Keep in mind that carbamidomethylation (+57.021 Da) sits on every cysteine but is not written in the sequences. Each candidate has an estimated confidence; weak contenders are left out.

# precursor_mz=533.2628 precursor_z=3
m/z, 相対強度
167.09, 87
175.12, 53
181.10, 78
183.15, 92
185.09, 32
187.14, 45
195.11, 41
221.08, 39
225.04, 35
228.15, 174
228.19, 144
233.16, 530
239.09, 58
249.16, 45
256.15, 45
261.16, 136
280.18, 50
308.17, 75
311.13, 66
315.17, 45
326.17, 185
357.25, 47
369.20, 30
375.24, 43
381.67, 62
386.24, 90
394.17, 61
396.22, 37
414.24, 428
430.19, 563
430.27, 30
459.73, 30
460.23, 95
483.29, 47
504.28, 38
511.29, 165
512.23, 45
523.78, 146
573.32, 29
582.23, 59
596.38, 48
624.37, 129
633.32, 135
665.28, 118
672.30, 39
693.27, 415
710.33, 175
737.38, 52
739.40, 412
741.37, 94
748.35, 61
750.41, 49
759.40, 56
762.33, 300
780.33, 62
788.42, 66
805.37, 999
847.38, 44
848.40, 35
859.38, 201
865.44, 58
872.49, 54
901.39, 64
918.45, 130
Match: KGEVPIDPPT(-h2o)GMCSK - 90%
Molecular formula: C68H112N18O22S2 | Calculated mass: 1596.7640 Da | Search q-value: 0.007 | Protein match: Beta-defensin (DEFB126, F7BFE6) | Location: 40-54 | Organism: Equus caballus
Interpreted peaks:
- b5++, 256.15
- b3, 315.17
- internal EVP, 326.17
- y7++, 381.67
- y3, 394.17
- b4-H2O, 396.22
- b4, 414.24
- y8++, 430.19
- a5, 483.29
- b5, 511.29
- y5, 582.23
- a6, 596.38
- b6, 624.37
- y6, 665.28
- b7, 739.40
- y7, 762.33
- y8, 859.38

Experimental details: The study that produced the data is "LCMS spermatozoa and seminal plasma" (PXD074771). The biological source of the sample is Equus caballus. Experimental condition: material: seminal plasma. Peptides were generated by digestion with trypsin. Instrument: Q Exactive HF (fragmentation by HCD).